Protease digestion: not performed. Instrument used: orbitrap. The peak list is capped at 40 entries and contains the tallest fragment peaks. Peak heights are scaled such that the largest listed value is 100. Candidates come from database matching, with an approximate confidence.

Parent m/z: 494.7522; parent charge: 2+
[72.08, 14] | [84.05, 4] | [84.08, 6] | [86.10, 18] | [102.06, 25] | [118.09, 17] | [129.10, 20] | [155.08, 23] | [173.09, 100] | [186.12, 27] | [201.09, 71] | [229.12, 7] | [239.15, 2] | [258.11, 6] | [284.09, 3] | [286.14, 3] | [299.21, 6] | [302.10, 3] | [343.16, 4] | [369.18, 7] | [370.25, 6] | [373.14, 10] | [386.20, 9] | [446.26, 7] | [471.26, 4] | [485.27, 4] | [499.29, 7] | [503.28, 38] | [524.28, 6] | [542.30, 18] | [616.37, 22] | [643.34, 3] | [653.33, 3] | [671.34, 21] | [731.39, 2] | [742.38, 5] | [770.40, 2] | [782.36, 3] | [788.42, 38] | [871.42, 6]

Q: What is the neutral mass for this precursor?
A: The calculation (m/z − 1.00728) × 2 returns 987.490 Da.

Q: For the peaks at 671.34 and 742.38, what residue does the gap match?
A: They sit 71.04 apart, and that matches alanine (A) (residue mass 71.04).

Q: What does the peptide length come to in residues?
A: Its length is 10 residues.

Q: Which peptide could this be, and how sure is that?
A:
#1 AEGDIGKAEV, 99%

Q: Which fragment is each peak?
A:
| m/z | ion |
|---|---|
| 118.09 | y1+ |
| 446.26 | y4+ |
| 503.28 | y5+ |
| 616.37 | y6+ |
| 731.39 | y7+ |
| 788.42 | y8+ |
| 201.09 | b2+ |
| 258.11 | b3+ |
| 373.14 | b4+ |
| 671.34 | b7+ |
| 742.38 | b8+ |
| 871.42 | b9+ |
| 229.12 | y2-H2O+ |
| 485.27 | y5-H2O+ |
| 653.33 | b7-H2O+ |
| 173.09 | a2+ |
| 643.34 | a7+ |
| 186.12 | int(GK) |
| 284.09 | int(EGD-H2O) |
| 286.14 | int(GDI) |
| 299.21 | int(IGK) |
| 302.10 | int(EGD) |
| 343.16 | int(GDIG) |
| 370.25 | int(IGKA) |
| 386.20 | int(GKAE) |
| 72.08 | imm(V) |
| 84.05 | imm(E-H2O) |
| 84.08 | imm(K-NH3) |
| 86.10 | imm(L/I) |
| 102.06 | imm(E) |

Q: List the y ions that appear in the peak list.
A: y1, y4, y5, y6, y7 and y8.

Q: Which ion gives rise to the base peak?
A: At m/z 173.09: a2+, corresponding to the first 2 residues (AE), charge 1+, minus CO.

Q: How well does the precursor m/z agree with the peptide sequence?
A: Calculation gives m/z 494.7509, hence an error of +2.6 ppm.

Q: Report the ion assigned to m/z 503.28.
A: m/z 503.28 is due to y5+, that is, the last 5 residues (GKAEV), charge 1+.